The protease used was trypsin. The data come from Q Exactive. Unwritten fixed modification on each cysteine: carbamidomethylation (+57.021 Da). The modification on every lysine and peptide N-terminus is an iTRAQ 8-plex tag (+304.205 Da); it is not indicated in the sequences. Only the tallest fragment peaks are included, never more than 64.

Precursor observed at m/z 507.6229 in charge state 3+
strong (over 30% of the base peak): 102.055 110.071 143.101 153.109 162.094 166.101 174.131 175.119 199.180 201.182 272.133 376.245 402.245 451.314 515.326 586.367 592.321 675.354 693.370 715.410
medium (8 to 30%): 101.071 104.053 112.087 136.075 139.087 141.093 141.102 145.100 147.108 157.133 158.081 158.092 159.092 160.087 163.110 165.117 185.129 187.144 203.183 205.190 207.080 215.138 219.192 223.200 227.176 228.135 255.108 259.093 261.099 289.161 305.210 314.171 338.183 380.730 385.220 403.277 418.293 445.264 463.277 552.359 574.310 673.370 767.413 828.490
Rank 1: ASETLEAIINR [0.99]
Elemental formula: C58[13C]7H113N18[15N]O22 | Theoretical neutral mass: 1519.8513 Da | Mass error: -2.9 ppm | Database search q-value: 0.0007 | From protein: 5'-AMP-activated protein kinase subunit gamma-1 (A0A515J4V7) | Taxon: Ctenopharyngodon idella | Observed mass: 1519.847 Da | Order not fixed by the main ion series: none
Assigned peaks: 102.055 Imm-E | 112.087 Imm-R-NH3 | 157.133 internal-AI-CO | 158.092 y1-NH3 | 175.119 y1 | 185.129 internal-AI | 187.144 internal-TL-CO | 199.180 internal-II-CO | 215.138 internal-TL | 227.176 internal-II | 228.135 internal-IN | 272.133 y2-NH3 | 289.161 y2 | 305.210 intact tag | 314.171 internal-LEA | 376.245 b1 | 385.220 y3-NH3 | 402.245 y3 | 445.264 b2-H2O | 463.277 b2 | 515.326 y4 | 574.310 b3-H2O | 586.367 y5 | 592.321 b3 | 675.354 b4-H2O | 693.370 b4 | 715.410 y6 | 828.490 y7